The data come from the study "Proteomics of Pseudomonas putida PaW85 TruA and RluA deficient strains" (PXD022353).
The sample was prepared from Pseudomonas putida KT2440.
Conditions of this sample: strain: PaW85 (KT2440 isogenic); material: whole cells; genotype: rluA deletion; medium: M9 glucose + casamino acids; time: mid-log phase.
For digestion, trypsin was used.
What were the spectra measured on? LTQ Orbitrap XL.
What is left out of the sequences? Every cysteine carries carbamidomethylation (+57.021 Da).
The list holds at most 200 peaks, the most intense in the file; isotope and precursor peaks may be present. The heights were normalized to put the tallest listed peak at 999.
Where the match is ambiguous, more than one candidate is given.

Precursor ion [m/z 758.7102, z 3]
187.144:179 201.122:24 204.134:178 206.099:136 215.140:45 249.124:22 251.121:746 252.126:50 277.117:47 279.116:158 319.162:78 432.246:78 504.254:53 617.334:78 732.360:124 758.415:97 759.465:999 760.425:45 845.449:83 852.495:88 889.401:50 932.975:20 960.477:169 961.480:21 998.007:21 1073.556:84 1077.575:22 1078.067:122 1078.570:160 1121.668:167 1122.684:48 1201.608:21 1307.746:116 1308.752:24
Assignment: APNDITYNLAQIDLDITNNR
How sure: fairly high
Alternatives: none
Modified residues: none
Mass error: -8.8 ppm
Share of listed intensity explained: 16%
Backbone bonds with an ion: 7 of 19
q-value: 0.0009
Source protein: Putative beta-barrel assembly-enhancing protease (PP_1232, Q88NH7)
Residues: 329-348
Taxon: Pseudomonas putida
Observed mass: 2273.109 Da
Stretches of unproven order: A1-N8, L9-Q11, T17-R20
Ion assignments:
y4: 504.25
y5: 617.33
y6: 732.36
y7: 845.45
b8: 889.40
y8: 960.48
y8 isotope: 961.48
y9: 1073.56
b11: 1201.61